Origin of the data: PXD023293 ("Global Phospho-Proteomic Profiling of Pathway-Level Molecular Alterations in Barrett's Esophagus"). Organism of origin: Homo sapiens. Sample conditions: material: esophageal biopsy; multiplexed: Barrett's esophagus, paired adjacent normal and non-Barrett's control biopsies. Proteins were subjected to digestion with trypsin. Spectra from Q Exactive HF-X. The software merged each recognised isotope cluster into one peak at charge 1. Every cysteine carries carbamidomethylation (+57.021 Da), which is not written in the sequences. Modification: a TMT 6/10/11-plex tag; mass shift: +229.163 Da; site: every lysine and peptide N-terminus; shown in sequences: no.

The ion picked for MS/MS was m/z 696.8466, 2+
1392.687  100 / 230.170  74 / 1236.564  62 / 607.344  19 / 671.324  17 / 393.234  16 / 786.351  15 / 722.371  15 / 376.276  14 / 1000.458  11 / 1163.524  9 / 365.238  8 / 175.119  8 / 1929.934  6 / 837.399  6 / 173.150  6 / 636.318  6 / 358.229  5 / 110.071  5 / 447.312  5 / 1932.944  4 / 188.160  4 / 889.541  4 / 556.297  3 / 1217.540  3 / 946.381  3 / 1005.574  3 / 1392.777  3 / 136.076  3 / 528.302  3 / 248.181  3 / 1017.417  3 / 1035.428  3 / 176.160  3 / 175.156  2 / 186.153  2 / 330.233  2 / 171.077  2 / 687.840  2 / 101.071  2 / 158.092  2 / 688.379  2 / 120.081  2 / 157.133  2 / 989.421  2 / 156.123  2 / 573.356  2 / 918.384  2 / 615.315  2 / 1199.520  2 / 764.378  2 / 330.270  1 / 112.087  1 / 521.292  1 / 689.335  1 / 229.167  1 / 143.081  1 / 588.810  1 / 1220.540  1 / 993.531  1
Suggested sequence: YYDDCAK, secure
PTMs: only the fixed ones
Calculated mass: 1391.6797 Da
Precursor mass error: -0.8 ppm
Share of listed intensity explained: 65%
Cleavages seen: 6 of 6
Neutral mass: 1391.679 Da
Residues whose order the peaks leave open: none
Fragment matches: 136.076 (imm. Y) | 230.170 (whole tag) | 365.238 (a1) | 376.276 (y1) | 393.234 (b1) | 447.312 (y2) | 528.302 (a2) | 556.297 (b2) | 607.344 (y3) | 671.324 (b3) | 687.840 (parent-H2O^2) | 722.371 (y4) | 786.351 (b4) | 837.399 (y5) | 918.384 (a5) | 946.381 (b5) | 989.421 (a6) | 1000.458 (y6) | 1017.417 (b6) | 1392.687 (parent)